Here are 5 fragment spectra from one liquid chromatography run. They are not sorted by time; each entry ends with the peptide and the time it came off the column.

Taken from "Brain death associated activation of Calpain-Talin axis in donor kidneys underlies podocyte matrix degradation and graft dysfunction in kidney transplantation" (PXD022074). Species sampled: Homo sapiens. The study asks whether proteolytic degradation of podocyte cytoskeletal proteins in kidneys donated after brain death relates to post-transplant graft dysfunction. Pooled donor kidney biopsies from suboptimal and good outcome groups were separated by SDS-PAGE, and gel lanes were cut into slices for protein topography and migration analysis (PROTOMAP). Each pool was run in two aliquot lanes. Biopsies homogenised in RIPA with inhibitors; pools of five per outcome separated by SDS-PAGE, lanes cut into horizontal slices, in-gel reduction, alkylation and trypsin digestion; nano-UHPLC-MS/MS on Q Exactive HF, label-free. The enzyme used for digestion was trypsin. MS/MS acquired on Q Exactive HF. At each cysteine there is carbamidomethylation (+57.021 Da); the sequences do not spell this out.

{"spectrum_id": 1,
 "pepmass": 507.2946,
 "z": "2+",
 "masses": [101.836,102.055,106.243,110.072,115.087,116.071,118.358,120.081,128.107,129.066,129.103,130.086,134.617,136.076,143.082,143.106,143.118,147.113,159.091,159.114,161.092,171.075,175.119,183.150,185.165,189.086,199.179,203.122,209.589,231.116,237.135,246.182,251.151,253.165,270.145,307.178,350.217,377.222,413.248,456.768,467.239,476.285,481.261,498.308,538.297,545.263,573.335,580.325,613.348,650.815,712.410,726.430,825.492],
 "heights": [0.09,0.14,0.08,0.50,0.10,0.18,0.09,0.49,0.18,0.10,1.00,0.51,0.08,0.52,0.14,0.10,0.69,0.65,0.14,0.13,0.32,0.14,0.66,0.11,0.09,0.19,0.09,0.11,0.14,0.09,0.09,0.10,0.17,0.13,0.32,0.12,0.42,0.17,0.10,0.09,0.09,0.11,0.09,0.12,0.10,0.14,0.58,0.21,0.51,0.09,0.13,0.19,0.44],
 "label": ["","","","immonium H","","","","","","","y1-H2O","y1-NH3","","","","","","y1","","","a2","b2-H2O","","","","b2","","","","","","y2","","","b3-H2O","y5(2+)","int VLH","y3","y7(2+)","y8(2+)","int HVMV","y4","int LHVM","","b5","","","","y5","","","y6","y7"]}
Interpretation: TSVLHVMVK (confident, 99%)
RT: 35.4 min

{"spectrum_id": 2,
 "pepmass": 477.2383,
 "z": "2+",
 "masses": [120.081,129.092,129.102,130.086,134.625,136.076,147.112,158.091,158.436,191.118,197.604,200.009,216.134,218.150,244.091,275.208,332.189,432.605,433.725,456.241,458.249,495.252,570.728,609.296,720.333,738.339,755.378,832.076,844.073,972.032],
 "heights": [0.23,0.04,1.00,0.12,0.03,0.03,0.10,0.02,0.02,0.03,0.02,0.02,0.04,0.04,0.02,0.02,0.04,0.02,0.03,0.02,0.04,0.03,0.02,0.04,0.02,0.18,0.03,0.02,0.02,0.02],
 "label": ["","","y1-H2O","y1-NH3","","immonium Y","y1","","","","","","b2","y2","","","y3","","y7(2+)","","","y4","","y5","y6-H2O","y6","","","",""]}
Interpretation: SKENYNAK (confident, 99%)
RT: 17.9 min

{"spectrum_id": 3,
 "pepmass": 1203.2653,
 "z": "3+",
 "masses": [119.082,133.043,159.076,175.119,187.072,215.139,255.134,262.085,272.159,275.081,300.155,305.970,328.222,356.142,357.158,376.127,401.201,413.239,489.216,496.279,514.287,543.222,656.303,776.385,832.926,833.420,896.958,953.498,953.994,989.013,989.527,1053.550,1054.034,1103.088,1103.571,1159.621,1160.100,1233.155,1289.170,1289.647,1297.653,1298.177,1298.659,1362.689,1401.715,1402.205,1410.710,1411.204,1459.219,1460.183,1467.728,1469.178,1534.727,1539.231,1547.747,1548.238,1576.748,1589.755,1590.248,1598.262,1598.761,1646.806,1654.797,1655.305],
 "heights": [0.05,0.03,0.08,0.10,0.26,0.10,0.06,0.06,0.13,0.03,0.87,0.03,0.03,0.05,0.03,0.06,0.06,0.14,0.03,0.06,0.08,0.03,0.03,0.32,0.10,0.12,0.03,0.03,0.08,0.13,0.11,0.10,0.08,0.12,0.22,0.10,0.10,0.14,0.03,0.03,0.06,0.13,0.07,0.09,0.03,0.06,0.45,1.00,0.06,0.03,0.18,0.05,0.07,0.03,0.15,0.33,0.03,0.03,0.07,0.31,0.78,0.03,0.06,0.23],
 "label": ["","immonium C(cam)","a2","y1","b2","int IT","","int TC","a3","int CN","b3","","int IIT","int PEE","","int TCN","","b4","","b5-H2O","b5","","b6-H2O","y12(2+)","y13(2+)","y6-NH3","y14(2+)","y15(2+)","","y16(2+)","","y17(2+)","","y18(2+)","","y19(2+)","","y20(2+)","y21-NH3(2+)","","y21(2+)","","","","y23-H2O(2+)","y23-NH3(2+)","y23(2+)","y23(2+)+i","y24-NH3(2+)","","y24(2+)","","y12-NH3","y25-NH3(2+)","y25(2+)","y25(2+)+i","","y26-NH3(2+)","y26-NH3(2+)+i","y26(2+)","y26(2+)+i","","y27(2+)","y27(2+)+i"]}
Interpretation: DAIITCNPEEFIVEALQLPNFQQSVQEYRR (confident, 99%)
RT: 78.5 min

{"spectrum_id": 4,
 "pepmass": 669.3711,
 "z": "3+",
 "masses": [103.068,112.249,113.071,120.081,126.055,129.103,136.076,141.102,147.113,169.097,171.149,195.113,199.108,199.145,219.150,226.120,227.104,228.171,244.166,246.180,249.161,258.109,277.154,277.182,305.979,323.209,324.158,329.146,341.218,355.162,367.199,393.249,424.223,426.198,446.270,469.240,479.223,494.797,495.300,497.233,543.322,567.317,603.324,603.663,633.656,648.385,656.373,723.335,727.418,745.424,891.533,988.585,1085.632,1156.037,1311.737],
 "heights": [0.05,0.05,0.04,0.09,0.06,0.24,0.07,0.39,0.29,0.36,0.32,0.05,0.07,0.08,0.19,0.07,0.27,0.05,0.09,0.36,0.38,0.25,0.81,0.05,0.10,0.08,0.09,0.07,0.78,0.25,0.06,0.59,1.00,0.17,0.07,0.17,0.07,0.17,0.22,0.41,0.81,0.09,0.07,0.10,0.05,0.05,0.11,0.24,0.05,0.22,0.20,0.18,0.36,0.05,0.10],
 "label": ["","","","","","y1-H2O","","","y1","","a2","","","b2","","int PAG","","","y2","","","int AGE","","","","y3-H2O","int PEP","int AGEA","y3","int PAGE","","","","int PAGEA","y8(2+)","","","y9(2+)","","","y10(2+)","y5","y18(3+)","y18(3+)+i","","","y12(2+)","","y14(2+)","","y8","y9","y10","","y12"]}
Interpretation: VVPAGEAAPEPPPKVPEPPK (confident, 99%)
RT: 37.8 min

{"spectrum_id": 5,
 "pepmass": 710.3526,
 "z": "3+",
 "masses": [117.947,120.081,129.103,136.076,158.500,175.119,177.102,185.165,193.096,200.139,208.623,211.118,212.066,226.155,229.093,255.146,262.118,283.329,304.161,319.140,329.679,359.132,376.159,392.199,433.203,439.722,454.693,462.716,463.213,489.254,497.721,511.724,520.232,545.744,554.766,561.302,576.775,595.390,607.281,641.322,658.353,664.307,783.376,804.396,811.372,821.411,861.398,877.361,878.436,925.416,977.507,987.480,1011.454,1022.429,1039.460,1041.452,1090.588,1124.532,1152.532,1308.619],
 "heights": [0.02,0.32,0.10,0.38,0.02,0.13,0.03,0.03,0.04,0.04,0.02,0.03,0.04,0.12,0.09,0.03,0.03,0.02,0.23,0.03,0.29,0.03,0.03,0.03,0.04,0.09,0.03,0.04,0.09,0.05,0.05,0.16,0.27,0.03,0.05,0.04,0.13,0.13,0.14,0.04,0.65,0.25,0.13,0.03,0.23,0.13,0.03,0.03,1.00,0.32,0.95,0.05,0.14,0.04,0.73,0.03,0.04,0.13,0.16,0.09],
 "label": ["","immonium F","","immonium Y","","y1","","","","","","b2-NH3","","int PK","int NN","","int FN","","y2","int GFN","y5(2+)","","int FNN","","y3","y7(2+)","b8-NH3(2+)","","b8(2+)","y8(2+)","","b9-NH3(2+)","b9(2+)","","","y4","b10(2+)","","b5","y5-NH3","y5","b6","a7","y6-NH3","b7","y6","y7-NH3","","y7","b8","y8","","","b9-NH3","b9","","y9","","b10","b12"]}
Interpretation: ARESYGFNNIVGYPKEER (confident, 99%)
RT: 42.6 min